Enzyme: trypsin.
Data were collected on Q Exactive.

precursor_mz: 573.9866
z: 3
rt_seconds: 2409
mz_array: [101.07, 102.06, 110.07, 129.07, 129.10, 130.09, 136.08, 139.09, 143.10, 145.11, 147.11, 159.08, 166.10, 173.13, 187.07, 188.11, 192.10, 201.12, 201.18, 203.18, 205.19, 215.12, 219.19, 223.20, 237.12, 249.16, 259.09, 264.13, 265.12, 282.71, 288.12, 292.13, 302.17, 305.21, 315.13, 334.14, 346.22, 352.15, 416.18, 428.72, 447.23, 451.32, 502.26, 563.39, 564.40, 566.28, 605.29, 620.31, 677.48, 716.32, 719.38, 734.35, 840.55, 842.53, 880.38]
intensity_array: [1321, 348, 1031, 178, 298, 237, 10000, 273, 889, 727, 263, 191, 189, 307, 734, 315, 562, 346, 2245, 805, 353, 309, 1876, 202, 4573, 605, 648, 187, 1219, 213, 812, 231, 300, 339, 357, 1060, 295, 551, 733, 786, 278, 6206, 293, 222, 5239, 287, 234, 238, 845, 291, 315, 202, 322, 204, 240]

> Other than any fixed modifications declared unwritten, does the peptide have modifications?
Modified: yes (an iTRAQ 8-plex tag on K12).

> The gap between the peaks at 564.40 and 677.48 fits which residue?
For a gap of 113.08, the match is leucine or isoleucine (L/I), with residue mass 113.08.

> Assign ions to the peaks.
y1 = 451.32; y2 = 564.40; y2++ = 282.71; y3 = 677.48; y4 = 840.55; b2 = 265.12; b3 = 352.15; b5 = 566.28; b3-H2O = 334.14; b4-H2O = 447.23; b6-H2O = 605.29; b7-H2O = 734.35; a2 = 237.12; internal-TG = 159.08; internal-SL-CO = 173.13; internal-GE = 187.07; internal-SL = 201.12; internal-QY-CO = 264.13; internal-TGE = 288.12; internal-QY = 292.13; internal-SLT = 302.17; internal-GEQ = 315.13; internal-TGEQ = 416.18; Imm-Q = 101.07; Imm-E = 102.06; Imm-Y = 136.08

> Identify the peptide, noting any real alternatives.
TYSLTGEQYILK(+304.21)
Probability correct: 0.99